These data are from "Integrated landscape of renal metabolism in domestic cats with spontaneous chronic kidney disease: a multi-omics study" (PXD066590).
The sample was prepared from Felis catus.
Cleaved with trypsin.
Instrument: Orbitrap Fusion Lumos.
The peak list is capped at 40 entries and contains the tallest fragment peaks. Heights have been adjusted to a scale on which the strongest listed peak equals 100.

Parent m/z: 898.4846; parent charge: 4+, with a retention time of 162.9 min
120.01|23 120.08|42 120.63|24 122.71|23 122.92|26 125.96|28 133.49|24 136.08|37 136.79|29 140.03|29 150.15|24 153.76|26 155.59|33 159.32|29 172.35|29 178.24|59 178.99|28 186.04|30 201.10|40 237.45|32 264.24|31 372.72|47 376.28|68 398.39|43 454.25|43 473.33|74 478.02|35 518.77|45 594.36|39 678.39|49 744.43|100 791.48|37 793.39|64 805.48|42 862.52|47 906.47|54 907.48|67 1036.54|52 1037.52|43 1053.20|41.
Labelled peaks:
y1: 376.28
y4: 678.39
y5: 791.48
y6: 862.52
b5: 744.43
b6: 907.48
b7: 1036.54
imm(Y): 136.08
Match: [TMT6plex]-VAMNVYELSSAAGLPC[Carbamidomethyl]EIDPALVVALSSQK[TMT6plex]
Conf.: tentative, 60%
Alternatives: anything else (tentative, 40%)